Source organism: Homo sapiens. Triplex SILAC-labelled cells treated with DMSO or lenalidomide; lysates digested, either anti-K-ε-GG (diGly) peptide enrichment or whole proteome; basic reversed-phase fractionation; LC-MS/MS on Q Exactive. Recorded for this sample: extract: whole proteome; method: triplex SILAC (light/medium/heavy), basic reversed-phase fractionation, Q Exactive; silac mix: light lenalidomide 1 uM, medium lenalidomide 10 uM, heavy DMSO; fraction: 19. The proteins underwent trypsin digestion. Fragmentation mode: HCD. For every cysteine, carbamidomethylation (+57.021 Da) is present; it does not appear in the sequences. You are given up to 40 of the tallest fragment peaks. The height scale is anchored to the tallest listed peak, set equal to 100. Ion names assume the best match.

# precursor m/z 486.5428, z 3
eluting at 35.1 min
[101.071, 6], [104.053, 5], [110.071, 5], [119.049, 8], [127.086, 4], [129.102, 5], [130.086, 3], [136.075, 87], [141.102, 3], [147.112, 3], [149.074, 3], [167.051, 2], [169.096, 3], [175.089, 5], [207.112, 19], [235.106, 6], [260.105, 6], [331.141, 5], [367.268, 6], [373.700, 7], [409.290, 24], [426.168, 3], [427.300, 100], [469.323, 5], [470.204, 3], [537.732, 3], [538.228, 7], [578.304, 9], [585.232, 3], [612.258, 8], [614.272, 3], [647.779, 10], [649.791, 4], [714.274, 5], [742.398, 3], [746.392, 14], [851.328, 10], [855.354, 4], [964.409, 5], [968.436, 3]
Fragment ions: 101.071 [Q immonium]; 104.053 [M immonium]; 110.071 [H immonium]; 129.102 [y1-H2O]; 130.086 [y1-NH3]; 136.075 [Y immonium]; 147.112 [y1]; 207.112 [a2]; 235.106 [b2]; 260.105 [MQ internal]; 331.141 [AMQ internal]; 426.168 [y6++]; 470.204 [y3]; 537.732 [y8-H2O++]; 538.228 [y8-NH3++]; 585.232 [y4]; 612.258 [y9++]; 647.779 [y10++]; 714.274 [y5]; 851.328 [y6]; 964.409 [y7]
Proposed peptides:
1) YAMQLHEDCYK [very high, 99%]
Modified residues: only the fixed ones
Formula: C63H92N16O20S2
Calculated mass: 1456.6115 Da
Share of listed intensity explained: 50%
Precursor neutral mass: 1456.607 Da
Order not fixed by the main ion series: M3-Q4, C9-Y10